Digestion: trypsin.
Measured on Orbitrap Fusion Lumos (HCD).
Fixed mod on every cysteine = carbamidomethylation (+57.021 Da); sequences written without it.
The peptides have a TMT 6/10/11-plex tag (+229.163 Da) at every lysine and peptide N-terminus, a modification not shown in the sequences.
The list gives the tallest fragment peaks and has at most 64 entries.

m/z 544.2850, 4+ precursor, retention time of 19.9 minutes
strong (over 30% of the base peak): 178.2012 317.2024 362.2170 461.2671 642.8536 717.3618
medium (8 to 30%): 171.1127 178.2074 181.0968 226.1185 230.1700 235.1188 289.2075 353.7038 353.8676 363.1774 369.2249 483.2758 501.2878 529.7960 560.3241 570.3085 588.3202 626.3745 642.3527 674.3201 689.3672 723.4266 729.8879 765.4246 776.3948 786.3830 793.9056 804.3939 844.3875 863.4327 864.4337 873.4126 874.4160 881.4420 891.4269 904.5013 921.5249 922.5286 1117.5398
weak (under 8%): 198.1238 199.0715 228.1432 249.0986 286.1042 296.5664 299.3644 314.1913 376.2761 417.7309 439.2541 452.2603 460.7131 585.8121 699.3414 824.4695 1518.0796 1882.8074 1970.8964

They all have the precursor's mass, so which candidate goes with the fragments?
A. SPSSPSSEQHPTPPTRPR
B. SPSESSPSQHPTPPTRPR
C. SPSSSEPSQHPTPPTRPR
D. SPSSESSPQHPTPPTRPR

The answer is D, SPSSESSPQHPTPPTRPR.

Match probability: 0.99
Explained peaks: 198.1238 internal-PQ-CO, 226.1185 internal-PQ, 230.1700 cleaved tag, 235.1188 internal-HP, 289.2075 a(1), 317.2024 b(1), 353.7038 y(6)-NH3 2+, 362.2170 y(6) 2+, 363.1774 internal-PQH, 452.2603 y(8)-H2O 2+, 461.2671 y(8) 2+, 483.2758 b(3)-H2O, 501.2878 b(3), 529.7960 y(9) 2+, 560.3241 a(4), 570.3085 b(4)-H2O, 588.3202 b(4), 626.3745 y(5), 642.3527 y(11) 2+, 689.3672 a(5), 717.3618 b(5), 723.4266 y(6), 776.3948 a(6), 786.3830 b(6)-H2O, 793.9056 y(14) 2+, 804.3939 b(6), 824.4695 y(7), 863.4327 a(7), 873.4126 b(7)-H2O, 874.4160 b(7)-H2O isotope, 891.4269 b(7), 904.5013 y(8)-NH3, 921.5249 y(8)